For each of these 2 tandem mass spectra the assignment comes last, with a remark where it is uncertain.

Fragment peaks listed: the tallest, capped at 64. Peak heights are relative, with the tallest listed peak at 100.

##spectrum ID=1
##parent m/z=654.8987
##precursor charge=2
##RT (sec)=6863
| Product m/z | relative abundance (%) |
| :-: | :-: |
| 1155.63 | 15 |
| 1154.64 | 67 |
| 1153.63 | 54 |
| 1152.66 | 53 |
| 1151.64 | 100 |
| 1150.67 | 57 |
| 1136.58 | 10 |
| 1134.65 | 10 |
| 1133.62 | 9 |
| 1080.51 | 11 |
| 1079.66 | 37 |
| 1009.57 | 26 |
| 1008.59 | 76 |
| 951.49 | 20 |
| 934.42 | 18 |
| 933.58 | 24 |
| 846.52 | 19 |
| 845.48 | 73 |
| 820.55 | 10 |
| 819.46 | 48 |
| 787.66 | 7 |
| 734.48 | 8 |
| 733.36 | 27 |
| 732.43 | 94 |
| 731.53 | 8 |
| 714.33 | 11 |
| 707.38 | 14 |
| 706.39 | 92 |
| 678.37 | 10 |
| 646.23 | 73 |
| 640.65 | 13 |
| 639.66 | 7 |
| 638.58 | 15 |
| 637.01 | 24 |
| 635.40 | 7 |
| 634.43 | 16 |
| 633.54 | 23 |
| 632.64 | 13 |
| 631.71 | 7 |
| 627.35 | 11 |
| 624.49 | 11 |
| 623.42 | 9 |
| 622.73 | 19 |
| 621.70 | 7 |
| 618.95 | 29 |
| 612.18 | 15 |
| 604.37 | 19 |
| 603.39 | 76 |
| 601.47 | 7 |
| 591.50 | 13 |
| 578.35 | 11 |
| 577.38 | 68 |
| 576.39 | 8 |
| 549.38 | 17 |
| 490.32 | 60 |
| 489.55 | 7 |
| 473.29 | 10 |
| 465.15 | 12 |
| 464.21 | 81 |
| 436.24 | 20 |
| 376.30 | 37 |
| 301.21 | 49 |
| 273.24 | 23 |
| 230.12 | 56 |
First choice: [TMT6plex]-AYLEINK[TMT6plex] (fair, 80%); else [TMT6plex]-AYIEINK[TMT6plex] (speculative, 15%)
The I/L forms fit the peaks equally well.
What each peak is for the first candidate: y1 = 376.30 | y2 = 490.32 | y3 = 603.39 | y4 = 732.43 | y5 = 845.48 | y6 = 1008.59 | b1 = 301.21 | b2 = 464.21 | b3 = 577.38 | b4 = 706.39 | b5 = 819.46 | b6 = 933.58 | y2-NH3 = 473.29 | a1 = 273.24 | a2 = 436.24 | a3 = 549.38 | a4 = 678.37 | parent-H2O++ = 646.23 | b2 iso1 = 465.15 | b3 iso1 = 578.35 | y3 iso1 = 604.37 | b4 iso1 = 707.38 | y4 iso1 = 733.36 | b5 iso1 = 820.55 | y5 iso1 = 846.52 | y6 iso1 = 1009.57

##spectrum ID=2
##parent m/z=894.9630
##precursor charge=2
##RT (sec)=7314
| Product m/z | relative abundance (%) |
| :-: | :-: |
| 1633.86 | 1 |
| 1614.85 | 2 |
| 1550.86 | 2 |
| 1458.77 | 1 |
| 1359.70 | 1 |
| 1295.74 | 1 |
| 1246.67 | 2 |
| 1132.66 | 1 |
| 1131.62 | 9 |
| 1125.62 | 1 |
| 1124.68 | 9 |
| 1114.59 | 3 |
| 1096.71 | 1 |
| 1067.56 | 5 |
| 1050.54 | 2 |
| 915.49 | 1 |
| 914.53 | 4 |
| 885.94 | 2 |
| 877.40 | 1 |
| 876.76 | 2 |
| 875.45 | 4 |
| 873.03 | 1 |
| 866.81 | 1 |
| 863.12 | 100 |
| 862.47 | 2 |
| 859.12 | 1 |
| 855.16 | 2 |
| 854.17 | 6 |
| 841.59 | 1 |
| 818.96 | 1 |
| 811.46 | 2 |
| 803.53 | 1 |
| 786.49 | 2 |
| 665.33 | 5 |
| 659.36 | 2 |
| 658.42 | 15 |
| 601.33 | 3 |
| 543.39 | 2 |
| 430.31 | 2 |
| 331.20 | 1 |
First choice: [TMT6plex]-TVLDQQPIPMM[Oxidation]DR (tentative, 50%); else [TMT6plex]-TVLDQQPIPM[Oxidation]MDR (tentative, 45%)
Positional isomers that this scan does not fully resolve.
Protein: Rod cGMP-specific 3',5'-cyclic phosphodiesterase subunit beta (Pde6b, P23440) | Taxon: Mus musculus
What each peak is for the first candidate: y5 = 665.33 | y7 = 875.45 | y9 = 1131.62 | b1 = 331.20 | b2 = 430.31 | b3 = 543.39 | b4 = 658.42 | b5 = 786.49 | b6 = 914.53 | b8 = 1124.68 | b12 = 1614.85 | y9-NH3 = 1114.59 | b4 iso1 = 659.36 | b6 iso1 = 915.49 | b8 iso1 = 1125.62 | y9 iso1 = 1132.66

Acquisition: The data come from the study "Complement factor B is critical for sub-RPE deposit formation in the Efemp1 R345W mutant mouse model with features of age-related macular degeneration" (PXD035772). This one is from Mus musculus. Whole eyes minus lens; reduction, alkylation, ethanol-chloroform precipitation, trypsin digestion, TMT11 labelling, pooled, high-pH reversed-phase fractionation into 12 fractions, SPS-MS3 on Orbitrap Fusion Lumos. The protease here was trypsin. Spectra from Orbitrap Fusion Lumos, fragmentation method CID. Fragment m/z values are accurate only to about 0.5.